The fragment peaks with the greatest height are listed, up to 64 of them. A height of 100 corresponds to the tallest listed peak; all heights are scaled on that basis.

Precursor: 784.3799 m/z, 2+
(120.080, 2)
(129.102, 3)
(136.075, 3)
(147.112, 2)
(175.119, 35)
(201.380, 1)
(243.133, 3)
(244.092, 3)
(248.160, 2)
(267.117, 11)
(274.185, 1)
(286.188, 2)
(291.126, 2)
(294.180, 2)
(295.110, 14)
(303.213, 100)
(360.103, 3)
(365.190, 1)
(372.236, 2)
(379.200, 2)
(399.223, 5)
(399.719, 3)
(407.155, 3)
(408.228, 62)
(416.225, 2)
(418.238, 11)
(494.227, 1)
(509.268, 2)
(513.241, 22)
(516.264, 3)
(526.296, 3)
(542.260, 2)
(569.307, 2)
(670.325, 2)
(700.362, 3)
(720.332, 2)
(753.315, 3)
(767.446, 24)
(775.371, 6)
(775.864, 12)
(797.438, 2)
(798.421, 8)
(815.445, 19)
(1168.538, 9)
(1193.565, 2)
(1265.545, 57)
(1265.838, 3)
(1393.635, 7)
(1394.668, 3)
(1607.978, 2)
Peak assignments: 136.075 -> Imm-Y, 175.119 -> y1+, 243.133 -> int(LE), 267.117 -> a2+, 286.188 -> y2-NH3+, 295.110 -> b2+, 303.213 -> y2+, 399.223 -> y7-H2O++, 408.228 -> y7++, 418.238 -> y3+, 513.241 -> int(PSGRD), 516.264 -> y9++, 753.315 -> b6+, 775.371 -> p-H2O++, 775.864 -> p-NH3++, 797.438 -> y7-H2O+, 798.421 -> y7-NH3+, 815.445 -> y7+, 1265.545 -> b11+, 1393.635 -> b12+
Putative peptide: MYLETDPSGRDKR
Confidence: 0.99
Molecular formula: C65H106N20O23S; Precursor mass error: -0.5 ppm; Matched intensity: 81%; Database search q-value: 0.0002; Protein: Scinderin (Scin, Q60604); Position in protein: 676-688; Taxon: Mus musculus; Observed mass: 1566.745 Da; Residues whose order the peaks leave open: M1-Y2, L3-E4, T5-D6, P7-R10

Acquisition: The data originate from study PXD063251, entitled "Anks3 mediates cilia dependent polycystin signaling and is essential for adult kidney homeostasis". The origin of the sample is Mus musculus. The sample: strain: Pkd1 flox/flox; Pax8rtTA; TetOCre; material: primary kidney cell culture; extract: anti-Anks3 immunoprecipitate, 75 kDa gel band. The peptides come from proteins digested with trypsin. Instrument used: Q Exactive Plus.